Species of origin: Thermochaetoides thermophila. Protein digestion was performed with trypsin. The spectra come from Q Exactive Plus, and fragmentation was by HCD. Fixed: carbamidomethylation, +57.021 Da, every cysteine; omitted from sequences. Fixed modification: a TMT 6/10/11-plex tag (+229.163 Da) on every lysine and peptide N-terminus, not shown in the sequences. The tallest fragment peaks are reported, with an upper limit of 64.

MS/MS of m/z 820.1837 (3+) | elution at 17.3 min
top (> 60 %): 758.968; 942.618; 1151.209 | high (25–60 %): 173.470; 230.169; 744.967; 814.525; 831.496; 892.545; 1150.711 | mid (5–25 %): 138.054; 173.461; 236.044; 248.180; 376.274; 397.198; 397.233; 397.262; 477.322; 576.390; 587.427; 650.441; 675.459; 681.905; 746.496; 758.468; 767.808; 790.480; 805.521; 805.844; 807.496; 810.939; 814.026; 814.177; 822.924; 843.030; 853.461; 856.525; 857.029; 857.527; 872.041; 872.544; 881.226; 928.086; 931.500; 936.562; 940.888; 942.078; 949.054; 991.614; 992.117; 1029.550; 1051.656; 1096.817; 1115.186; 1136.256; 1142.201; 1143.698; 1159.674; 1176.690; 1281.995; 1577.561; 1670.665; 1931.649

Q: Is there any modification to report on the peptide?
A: None to report.

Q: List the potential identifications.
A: KEDGTGLKPVAVVTK
Conf.: very high, 99%

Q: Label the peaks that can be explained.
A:
y(1) 376.274
y(2) 477.322
y(3) 576.390
y(4) 675.459
y(5) 746.496
y(7) 942.618
y(8)++ 650.441
y(12)++ 814.525
y(13)++ 872.041
y(14)++ 936.562
b(1) 587.427
b(3) 831.496
b(7) 1159.674
b(8)++ 758.968
b(9)++ 807.496
b(10)++ 857.029
b(11)++ 892.545
b(12)++ 942.078
b(13)++ 991.614
y(12)-H2O++ 805.521
b(6)-NH3 1029.550
prec-H2O+++ 814.177
whole tag 230.169
b(10)++ isotope 857.527
y(13)++ isotope 872.544
b(13)++ isotope 992.117

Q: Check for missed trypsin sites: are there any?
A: 1 in total, after K1.

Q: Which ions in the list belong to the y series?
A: y1, y2, y3, y4, y5, y7, y8, y12, y13 and y14.

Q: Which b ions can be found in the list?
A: b1, b3, b7, b8, b9, b10, b11, b12 and b13.